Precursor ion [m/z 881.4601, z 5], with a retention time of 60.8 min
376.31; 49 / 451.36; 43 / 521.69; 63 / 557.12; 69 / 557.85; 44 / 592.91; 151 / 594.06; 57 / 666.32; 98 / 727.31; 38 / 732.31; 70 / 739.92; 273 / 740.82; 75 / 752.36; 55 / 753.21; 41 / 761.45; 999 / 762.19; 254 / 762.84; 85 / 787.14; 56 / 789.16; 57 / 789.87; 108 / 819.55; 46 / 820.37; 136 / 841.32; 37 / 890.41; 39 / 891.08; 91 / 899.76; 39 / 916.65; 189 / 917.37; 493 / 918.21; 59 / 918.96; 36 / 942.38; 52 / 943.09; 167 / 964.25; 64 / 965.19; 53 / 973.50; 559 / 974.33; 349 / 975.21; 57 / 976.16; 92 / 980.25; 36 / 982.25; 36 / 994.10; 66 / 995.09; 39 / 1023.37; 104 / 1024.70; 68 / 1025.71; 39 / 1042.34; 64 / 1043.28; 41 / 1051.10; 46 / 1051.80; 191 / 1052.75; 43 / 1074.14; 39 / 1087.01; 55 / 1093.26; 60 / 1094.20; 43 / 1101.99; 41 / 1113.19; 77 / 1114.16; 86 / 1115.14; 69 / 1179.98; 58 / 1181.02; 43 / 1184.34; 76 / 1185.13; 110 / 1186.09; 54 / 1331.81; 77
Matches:
1. (itraq8)-ALQDPNVAAFM(ox)VEPIQGEAGVIVPDPGYLTGVRELC(cam)TR: good
Chemical formula: C187[13C]7H312N51[15N]O60S2 | Theoretical neutral mass: 4402.2608 Da | Explained intensity: 47% | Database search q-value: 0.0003 | Protein match: Ornithine aminotransferase, mitochondrial (Oat, P04182) | Position in protein: 218-255 | Observed mass: 4402.264 Da | Residues whose order the peaks leave open: A1-D4, P5-A9, V12-E18, A19-V21, V23-D25, P26-R38
Fragment matches:
y13++ 761.45
y17++ 973.50
y16++ 917.37
b11++ 739.92
y19++ or b17++ 1051.80
b6 or y26+++ 943.09
b9++ 592.91
y18++ or b16++ 1023.37
b10++ 666.32
b9 1184.34
b4 732.31
y20++ 1087.01

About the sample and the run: Taxonomy: Rattus rattus. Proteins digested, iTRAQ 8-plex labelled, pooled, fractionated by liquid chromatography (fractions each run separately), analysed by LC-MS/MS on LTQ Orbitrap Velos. Conditions of this sample: material: INS-1E insulinoma cells; strain: INS-1E. The digestion used trypsin. Acquisition details: instrument LTQ Orbitrap Velos, fragmentation CID. Fragments were measured at unit resolution, so match them within 0.5 m/z.